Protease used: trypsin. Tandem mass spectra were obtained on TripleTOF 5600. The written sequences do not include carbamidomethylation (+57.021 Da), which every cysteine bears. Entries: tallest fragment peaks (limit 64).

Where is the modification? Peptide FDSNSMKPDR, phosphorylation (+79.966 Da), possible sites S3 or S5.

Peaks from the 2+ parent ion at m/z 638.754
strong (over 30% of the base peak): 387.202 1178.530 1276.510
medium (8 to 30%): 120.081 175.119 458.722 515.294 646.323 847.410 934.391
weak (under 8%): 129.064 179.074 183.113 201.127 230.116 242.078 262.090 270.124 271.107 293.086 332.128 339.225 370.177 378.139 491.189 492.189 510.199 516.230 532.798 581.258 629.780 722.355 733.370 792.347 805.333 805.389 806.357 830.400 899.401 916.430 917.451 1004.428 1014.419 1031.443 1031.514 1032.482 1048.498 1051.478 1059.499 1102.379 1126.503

The site turns out to be S3: FDS(ph)NSMKPDR. Judged by y6 at 733.370 and y7 at 847.410, the fit is to S3 and not to S5.

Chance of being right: 99%
Annotation: {"prec": 1276.510, "y3": 387.202, "y4": 515.294, "y8-H3PO4^2": 458.722, "y7": 847.410, "y1": 175.119, "imm(F)": 120.081, "y5": 646.323, "y9-H3PO4^2": 516.230, "y6": 733.370, "y8-H3PO4": 916.430, "y8": 1014.419, "b3-H3PO4": 332.128, "y3-NH3": 370.177, "b7-H3PO4": 792.347, "y9-H3PO4": 1031.443, "b9-H3PO4": 1004.428, "b9": 1102.379}